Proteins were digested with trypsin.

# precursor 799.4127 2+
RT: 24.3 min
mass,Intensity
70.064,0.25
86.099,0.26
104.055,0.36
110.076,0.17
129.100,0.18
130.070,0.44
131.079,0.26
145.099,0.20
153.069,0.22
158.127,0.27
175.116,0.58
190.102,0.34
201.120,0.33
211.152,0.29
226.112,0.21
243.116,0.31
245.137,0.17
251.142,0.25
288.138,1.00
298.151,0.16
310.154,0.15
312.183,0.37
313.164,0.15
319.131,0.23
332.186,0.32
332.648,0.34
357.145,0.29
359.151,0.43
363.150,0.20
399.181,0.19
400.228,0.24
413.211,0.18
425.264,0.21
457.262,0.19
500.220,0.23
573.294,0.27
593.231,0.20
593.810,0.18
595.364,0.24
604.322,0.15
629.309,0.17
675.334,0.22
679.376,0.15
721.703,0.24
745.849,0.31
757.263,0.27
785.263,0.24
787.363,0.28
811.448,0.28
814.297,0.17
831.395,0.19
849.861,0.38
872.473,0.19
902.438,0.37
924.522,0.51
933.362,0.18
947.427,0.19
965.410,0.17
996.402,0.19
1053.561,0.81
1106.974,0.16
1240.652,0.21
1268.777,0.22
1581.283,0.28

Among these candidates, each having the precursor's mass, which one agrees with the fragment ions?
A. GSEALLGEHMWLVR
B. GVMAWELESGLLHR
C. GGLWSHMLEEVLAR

Choose B, GVMAWELESGLLHR. Matched b and y fragment ions: 1 for A, 9 for B and 1 for C.

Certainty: high, 99%
Marked peaks:
mz,ion
288.14,b3
1053.56,y9
175.12,y1
924.52,y8
312.18,y2
104.06,imm. M
787.36,b7
811.45,y7
595.36,y5
425.26,y3
129.10,a2